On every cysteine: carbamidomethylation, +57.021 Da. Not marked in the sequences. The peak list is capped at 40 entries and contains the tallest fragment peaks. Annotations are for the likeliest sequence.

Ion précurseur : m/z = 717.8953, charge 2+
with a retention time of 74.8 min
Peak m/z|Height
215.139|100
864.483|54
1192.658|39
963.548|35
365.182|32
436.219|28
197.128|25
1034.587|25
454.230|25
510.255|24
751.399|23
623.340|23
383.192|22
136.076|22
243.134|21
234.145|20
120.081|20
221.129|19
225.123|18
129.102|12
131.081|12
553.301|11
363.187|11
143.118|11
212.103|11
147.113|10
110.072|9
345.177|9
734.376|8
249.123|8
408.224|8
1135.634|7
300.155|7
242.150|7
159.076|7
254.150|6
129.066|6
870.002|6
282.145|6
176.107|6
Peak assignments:
147.11 → y1
234.15 → y2
363.19 → y3
510.26 → y4
623.34 → y5
751.40 → y6
864.48 → y7
963.55 → y8
1034.59 → y9
1135.63 → y10
1192.66 → y11
243.13 → b2
300.16 → b3
129.10 → y1-18
345.18 → y3-18
734.38 → y6-17
225.12 → b2-18
282.15 → b3-18
383.19 → b4-18
454.23 → b5-18
553.30 → b6-18
215.14 → a2
131.08 → internal GT-28
159.08 → internal GT
242.15 → internal LQ
120.08 → imm(F)
Suggested sequence: EIGTAVLQLFESK (prob. 99%)
Modified residues: none
Monoisotopic mass: 1433.7766 Da
Mass error: -0.4 ppm
Cleavages seen: 11 of 12
Neutral mass: 1433.776 Da
Order not shown by the fragments: E1-I2

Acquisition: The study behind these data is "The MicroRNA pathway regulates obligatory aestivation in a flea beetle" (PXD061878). The origin of the sample is Psylliodes chrysocephalus. Sample conditions: material: whole body, adult females (pool of 4). Protease used: trypsin. Fragmentation by HCD; spectra measured on Q Exactive.